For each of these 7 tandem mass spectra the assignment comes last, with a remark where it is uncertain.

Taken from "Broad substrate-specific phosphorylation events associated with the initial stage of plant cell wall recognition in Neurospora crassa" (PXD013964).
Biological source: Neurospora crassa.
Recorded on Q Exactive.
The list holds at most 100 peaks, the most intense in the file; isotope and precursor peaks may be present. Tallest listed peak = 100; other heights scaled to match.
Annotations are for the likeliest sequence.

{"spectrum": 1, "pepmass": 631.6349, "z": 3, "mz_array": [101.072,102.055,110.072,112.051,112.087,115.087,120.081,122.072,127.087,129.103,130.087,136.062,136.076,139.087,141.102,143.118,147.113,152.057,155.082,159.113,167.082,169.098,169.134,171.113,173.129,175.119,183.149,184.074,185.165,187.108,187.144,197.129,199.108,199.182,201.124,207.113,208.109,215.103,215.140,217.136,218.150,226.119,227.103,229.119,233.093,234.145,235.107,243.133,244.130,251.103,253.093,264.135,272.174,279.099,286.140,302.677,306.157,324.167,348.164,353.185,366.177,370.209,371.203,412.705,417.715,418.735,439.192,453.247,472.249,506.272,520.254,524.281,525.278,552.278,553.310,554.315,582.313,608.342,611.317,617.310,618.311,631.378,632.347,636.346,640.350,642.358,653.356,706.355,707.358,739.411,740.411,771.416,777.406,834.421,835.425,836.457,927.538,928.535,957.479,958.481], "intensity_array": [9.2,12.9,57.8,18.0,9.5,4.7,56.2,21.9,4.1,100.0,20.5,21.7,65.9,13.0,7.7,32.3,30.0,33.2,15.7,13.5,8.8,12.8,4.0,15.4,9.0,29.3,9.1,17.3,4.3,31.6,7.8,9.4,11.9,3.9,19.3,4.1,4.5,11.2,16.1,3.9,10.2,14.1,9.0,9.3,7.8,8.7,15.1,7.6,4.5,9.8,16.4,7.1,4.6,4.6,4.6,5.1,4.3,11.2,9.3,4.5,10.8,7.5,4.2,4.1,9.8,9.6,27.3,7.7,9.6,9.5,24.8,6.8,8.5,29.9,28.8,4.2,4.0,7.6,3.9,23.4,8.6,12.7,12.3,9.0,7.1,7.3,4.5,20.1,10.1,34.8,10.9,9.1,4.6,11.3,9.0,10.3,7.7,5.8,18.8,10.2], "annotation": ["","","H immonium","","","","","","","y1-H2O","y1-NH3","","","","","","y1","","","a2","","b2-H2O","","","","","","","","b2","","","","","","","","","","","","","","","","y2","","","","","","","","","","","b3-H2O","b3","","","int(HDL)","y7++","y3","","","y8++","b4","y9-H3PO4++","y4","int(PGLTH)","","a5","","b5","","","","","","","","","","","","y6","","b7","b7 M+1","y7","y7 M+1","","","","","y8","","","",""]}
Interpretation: SVHDLPGPSS[Phospho]PPGLTHSK
Probability: 0.95
Alternatives: SVHDLPGPS[Phospho]SPPGLTHSK (prob. 0.05)
Positional isomers that this scan does not fully resolve.
Theoretical neutral mass: 1891.8829 Da
Mass error: -0.0 ppm

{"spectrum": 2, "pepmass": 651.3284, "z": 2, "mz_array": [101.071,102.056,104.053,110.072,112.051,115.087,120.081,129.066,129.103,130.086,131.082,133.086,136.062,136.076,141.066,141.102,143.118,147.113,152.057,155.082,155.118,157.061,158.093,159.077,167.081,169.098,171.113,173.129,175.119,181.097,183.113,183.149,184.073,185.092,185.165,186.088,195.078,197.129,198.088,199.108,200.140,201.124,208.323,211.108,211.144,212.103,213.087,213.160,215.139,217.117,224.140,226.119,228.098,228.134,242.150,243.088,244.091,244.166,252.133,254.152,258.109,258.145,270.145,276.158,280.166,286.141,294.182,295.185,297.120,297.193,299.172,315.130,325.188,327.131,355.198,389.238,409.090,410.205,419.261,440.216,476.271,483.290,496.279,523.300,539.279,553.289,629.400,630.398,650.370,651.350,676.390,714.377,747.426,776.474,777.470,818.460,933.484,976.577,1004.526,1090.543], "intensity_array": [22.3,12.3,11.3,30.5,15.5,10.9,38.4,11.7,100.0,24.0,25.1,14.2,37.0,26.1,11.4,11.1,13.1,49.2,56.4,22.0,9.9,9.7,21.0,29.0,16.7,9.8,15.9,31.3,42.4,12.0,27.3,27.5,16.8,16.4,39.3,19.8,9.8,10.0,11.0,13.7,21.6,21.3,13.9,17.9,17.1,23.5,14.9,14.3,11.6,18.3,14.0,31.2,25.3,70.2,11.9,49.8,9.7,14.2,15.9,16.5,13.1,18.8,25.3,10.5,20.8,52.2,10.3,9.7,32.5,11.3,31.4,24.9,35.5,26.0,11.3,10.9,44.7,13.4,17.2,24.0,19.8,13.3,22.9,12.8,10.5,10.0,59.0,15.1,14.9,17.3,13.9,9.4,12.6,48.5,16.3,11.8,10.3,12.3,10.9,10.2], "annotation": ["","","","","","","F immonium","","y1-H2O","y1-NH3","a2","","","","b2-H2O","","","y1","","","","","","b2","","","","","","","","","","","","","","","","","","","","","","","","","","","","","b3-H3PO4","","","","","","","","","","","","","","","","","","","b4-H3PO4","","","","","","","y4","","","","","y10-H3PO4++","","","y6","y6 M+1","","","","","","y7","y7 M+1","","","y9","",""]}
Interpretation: SAS[Phospho]SIFPLGSKK
Probability: 0.85
Alternatives: SASS[Phospho]IFPLGSKK (prob. 0.10)
Positional isomers that this scan does not fully resolve.
Theoretical neutral mass: 1300.6428 Da
Mass error: -0.4 ppm

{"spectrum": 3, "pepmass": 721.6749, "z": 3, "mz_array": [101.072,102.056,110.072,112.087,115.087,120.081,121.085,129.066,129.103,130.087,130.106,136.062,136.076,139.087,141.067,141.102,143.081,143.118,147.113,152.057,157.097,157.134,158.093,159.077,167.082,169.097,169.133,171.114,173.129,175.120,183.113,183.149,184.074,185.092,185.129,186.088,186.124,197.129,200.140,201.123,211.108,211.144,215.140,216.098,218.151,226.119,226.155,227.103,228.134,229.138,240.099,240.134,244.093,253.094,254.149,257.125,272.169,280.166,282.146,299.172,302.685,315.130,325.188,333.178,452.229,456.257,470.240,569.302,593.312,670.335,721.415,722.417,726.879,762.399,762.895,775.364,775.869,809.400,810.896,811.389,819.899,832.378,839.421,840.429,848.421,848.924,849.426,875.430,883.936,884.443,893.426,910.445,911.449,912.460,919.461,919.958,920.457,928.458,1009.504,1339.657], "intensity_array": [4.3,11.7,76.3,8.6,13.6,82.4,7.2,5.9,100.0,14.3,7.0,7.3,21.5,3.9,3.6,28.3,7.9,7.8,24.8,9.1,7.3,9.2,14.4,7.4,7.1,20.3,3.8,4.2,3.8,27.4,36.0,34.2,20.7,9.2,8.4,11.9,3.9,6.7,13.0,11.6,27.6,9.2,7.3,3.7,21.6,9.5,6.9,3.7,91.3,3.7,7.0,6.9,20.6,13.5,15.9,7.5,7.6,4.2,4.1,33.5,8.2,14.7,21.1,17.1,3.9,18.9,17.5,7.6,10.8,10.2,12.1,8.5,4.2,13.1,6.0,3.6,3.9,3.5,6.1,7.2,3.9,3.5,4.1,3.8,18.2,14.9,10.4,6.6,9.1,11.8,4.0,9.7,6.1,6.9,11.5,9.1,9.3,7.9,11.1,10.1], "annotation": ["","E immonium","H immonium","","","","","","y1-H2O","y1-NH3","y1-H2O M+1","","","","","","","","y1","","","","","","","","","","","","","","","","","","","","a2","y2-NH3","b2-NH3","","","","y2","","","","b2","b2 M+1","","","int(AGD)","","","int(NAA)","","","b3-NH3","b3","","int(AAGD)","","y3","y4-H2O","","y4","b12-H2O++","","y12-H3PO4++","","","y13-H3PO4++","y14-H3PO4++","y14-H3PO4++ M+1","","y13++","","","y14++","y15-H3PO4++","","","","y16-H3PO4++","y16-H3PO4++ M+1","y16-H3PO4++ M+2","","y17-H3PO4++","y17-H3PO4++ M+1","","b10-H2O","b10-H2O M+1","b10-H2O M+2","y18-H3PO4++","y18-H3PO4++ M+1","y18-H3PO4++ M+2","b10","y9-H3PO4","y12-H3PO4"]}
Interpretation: LNAAGDAISDKVS[Phospho]ENKHDAK
Probability: 0.85
Alternatives: LNAAGDAIS[Phospho]DKVSENKHDAK (prob. 0.10)
Positional isomers that this scan does not fully resolve.
Theoretical neutral mass: 2162.0005 Da
Mass error: +1.1 ppm

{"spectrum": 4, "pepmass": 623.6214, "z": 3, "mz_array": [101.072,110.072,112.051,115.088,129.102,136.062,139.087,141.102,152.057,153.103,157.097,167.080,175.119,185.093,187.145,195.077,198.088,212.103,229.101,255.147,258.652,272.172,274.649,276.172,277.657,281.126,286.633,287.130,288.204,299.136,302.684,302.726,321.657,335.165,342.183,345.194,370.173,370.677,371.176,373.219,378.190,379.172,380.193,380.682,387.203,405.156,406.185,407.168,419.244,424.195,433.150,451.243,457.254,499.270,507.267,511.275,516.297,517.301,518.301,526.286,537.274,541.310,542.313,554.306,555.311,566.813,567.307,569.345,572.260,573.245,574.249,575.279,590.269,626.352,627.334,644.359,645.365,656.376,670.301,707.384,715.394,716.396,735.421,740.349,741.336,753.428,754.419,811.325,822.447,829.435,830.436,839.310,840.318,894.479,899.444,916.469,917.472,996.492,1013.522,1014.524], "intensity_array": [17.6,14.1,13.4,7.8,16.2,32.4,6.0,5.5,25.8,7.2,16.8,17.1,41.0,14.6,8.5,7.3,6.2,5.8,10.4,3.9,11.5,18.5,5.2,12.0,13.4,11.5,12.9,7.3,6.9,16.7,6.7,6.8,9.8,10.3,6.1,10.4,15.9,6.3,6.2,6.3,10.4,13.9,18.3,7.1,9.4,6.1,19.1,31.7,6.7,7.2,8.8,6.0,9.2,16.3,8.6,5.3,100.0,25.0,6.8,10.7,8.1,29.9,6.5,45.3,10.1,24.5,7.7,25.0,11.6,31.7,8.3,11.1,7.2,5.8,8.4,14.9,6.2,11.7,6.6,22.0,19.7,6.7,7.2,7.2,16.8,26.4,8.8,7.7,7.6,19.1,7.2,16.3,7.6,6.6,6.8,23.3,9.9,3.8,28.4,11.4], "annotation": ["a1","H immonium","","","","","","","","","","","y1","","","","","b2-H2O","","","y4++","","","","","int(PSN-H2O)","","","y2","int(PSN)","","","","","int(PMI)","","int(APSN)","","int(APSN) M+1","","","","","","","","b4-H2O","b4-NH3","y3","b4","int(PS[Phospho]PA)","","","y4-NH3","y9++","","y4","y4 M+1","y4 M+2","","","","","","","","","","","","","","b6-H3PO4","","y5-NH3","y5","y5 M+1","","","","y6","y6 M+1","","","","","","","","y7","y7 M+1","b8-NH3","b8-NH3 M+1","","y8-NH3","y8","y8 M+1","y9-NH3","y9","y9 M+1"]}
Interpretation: QTGHPS[Phospho]PAPSNAQPMIR
Probability: 0.99
Alternatives: nothing close
Theoretical neutral mass: 1867.8400 Da
Mass error: +1.3 ppm

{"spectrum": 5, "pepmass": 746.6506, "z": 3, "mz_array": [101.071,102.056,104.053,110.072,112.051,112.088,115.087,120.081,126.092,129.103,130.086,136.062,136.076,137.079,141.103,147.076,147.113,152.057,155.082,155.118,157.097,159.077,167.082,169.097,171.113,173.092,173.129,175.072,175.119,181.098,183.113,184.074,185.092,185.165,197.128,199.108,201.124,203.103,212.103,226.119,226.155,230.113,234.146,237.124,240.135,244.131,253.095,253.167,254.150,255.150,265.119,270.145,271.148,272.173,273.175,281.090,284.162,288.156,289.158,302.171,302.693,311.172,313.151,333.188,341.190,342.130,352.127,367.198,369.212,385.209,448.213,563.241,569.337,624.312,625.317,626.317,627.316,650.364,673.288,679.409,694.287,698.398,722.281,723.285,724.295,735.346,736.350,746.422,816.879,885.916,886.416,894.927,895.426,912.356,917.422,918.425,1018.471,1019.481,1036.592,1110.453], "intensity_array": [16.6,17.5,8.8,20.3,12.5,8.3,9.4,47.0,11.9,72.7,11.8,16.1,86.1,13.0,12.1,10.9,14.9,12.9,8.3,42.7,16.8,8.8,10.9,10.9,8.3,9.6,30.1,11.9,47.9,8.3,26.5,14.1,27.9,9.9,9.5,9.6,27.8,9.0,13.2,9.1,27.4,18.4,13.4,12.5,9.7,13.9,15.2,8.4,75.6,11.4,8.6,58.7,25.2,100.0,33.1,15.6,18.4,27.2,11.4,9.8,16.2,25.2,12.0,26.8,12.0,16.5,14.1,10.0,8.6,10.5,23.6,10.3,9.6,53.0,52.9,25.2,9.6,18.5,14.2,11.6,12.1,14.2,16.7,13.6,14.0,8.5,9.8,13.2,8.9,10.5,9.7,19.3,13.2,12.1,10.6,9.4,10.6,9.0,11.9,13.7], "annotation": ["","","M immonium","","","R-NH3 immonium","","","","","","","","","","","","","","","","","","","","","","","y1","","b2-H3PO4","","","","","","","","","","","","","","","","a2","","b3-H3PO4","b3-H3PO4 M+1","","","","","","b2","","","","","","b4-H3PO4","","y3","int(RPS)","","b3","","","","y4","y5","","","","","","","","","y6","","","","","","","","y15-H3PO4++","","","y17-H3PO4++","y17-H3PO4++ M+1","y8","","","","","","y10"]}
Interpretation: S[Phospho]LAGVLRPSS[Phospho]PTSMMDDSAR
Probability: 0.75
Alternatives: S[Phospho]LAGVLRPS[Phospho]SPTSMMDDSAR (prob. 0.20)
Positional isomers that this scan does not fully resolve.

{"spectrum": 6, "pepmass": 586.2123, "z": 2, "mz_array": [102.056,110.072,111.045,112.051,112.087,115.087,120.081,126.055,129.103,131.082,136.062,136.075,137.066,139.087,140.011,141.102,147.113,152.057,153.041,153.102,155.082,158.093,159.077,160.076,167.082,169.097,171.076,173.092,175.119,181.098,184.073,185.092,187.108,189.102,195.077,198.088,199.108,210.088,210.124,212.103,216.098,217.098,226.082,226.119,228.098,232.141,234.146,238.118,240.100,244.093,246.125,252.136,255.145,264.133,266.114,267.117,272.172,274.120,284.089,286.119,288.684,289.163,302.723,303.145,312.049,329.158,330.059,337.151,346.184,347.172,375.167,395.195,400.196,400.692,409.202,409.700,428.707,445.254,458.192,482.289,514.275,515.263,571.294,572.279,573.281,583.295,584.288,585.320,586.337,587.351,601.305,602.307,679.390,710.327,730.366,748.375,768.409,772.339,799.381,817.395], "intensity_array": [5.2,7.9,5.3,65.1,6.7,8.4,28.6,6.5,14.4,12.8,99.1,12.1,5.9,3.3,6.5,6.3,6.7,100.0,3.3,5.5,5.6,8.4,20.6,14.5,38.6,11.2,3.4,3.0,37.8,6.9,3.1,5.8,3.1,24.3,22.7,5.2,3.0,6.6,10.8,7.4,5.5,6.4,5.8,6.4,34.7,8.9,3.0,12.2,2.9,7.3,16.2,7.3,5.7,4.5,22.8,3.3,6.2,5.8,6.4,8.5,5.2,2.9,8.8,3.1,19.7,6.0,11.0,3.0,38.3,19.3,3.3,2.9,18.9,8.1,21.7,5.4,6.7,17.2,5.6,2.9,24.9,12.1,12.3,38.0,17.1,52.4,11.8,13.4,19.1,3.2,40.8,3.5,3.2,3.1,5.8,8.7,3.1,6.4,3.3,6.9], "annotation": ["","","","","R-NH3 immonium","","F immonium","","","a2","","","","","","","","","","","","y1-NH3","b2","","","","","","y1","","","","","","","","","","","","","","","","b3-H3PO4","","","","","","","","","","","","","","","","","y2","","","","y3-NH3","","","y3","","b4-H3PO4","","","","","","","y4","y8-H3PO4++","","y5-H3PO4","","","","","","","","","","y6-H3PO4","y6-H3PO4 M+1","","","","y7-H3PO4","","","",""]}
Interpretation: TGS[Phospho]FSS[Phospho]VGNR
Probability: 0.90
Alternatives: TGS[Phospho]FS[Phospho]SVGNR (prob. 0.10)
Positional isomers that this scan does not fully resolve.
Theoretical neutral mass: 1170.4108 Da
Mass error: -0.6 ppm

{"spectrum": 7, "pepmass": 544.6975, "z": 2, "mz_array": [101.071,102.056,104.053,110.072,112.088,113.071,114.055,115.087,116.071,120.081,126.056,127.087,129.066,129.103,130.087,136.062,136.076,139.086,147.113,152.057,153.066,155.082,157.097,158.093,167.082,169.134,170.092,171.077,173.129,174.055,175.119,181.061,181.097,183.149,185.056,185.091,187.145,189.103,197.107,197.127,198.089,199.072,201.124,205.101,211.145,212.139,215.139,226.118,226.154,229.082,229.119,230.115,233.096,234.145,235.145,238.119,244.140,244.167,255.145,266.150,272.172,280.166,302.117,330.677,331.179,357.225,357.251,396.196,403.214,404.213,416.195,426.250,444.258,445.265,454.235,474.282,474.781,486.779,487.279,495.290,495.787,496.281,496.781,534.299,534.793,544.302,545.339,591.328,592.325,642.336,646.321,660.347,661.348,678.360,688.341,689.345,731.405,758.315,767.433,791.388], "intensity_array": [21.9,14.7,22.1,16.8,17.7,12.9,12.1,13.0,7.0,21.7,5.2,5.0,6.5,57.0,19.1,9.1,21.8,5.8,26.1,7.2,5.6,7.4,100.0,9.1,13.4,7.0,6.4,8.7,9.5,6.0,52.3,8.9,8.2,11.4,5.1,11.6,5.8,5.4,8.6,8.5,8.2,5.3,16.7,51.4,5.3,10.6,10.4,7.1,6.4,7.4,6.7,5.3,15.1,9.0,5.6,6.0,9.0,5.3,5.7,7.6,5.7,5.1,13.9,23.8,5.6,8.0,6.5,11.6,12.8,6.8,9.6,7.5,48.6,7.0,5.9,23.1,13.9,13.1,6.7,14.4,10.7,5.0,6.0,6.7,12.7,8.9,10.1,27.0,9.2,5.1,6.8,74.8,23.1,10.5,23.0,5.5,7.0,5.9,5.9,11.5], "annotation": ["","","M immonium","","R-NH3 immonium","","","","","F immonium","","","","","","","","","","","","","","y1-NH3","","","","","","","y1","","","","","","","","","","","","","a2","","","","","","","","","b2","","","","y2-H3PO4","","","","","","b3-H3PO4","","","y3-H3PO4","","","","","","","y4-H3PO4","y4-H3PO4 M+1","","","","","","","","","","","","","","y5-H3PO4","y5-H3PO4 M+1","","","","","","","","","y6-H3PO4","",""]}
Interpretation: TMS[Phospho]FSLS[Phospho]R
Probability: 0.90
Alternatives: TMS[Phospho]FS[Phospho]LSR (prob. 0.05)
Positional isomers that this scan does not fully resolve.
Theoretical neutral mass: 1087.3811 Da
Mass error: -0.6 ppm